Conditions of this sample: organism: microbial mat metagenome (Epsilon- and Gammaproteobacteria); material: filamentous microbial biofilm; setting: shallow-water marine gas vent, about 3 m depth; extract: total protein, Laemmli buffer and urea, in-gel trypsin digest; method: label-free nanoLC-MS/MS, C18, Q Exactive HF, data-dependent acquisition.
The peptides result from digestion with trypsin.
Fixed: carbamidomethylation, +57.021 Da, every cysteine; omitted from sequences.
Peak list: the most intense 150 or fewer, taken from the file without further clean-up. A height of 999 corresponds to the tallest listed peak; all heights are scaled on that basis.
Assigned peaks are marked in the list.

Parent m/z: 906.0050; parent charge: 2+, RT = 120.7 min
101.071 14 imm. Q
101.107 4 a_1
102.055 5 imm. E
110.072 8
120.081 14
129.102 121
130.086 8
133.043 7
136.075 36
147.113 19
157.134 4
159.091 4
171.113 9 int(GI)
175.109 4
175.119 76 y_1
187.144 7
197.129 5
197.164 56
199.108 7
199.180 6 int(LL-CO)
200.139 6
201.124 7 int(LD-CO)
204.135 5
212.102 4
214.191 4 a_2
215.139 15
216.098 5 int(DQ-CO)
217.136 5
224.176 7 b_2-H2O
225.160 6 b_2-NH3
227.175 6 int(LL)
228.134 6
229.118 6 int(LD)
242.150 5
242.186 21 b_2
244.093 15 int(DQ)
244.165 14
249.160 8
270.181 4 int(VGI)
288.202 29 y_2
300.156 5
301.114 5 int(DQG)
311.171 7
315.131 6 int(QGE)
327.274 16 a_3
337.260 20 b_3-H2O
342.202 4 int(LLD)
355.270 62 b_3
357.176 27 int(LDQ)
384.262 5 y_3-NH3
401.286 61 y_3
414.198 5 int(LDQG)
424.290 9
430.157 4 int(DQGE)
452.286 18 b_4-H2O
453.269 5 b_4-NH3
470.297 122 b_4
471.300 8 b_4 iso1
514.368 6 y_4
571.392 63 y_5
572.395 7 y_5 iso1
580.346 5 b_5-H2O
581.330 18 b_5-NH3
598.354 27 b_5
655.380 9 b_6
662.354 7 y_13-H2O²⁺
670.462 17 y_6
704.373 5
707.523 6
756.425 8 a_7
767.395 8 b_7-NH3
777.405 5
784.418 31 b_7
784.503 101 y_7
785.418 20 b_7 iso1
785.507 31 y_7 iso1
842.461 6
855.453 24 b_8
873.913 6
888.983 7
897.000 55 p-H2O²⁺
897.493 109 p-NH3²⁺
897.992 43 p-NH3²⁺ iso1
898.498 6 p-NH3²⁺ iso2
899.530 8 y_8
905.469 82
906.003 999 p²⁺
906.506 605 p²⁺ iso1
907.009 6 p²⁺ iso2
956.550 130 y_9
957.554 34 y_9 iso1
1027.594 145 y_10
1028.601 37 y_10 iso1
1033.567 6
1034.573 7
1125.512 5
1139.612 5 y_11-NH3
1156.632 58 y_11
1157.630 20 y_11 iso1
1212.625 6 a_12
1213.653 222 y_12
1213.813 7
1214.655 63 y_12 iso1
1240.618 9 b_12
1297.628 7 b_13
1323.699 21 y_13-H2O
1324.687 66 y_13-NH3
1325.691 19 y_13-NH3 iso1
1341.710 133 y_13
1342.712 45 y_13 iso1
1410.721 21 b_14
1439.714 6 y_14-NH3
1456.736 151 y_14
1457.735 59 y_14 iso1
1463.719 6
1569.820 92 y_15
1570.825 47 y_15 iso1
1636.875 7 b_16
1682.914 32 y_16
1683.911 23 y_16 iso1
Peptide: KLLDQGEAGDNVGILLR (confidence 0.75); or KLLDQGEAGDNVGLLLR (confidence 0.25)
Mass alone cannot separate the I and L versions.
Precursor neutral mass: 1809.995 Da